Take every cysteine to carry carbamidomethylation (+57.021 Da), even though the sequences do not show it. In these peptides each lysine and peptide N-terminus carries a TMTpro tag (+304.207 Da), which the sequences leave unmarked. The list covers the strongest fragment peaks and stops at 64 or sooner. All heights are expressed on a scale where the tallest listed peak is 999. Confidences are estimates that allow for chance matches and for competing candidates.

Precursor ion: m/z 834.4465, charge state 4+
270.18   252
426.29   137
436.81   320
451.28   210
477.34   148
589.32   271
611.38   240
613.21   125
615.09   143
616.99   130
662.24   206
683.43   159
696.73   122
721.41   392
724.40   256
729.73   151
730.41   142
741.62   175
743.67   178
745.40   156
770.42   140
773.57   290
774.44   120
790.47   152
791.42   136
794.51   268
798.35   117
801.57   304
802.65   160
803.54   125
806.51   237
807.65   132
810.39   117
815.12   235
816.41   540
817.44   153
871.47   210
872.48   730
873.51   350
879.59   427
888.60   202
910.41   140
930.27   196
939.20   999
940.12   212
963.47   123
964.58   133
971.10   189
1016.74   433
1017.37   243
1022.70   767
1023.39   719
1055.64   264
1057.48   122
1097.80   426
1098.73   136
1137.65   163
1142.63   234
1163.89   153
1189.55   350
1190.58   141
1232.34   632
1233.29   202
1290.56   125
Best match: TAPVQAPPAPVIVTETPEPAMTSGVYRPPG
Confidence: 0.90
Formula: C144[13C]7H241N35[15N]2O45S | Monoisotopic mass: 3333.7604 Da | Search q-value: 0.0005 | Species: Homo sapiens | Order not shown by the fragments: T1-A2, P3-Q5, P7-A9, P10-E15, P17-E18, P19-S23, G24-V25, P28-G30
Ion assignments:
- 270.18: y3
- 426.29: y4
- 589.32: y5
- 745.40: y7
- 616.99: y12(2+)
- 1232.34: y24(2+)
- 477.34: b2
- 801.57: b5
- 872.48: b6
- 436.81: b6(2+)
- 1137.65: b9
- 888.60: b15(2+)
- 939.20: b16(2+)
- 879.59: b15-18(2+)
- 930.27: b16-18(2+)
- 802.65: b5 iso1
- 873.51: b6 iso1

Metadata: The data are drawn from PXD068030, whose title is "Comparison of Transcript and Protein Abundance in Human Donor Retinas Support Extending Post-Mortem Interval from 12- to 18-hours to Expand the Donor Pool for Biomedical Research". This one is from Homo sapiens. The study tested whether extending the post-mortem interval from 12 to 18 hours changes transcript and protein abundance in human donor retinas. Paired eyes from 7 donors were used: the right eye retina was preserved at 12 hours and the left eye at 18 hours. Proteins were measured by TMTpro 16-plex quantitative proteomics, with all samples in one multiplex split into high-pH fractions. Experimental condition: material: retina (macular punch inferior to fovea); mixed in multiplex: post-mortem interval 12 h and 18 h, 7 donors; fraction: high pH fraction 22% acetonitrile. The proteins had been digested by trypsin. How were the spectra acquired? On Orbitrap Eclipse, using CID. Fragments were measured at unit resolution, so match them within 0.5 m/z.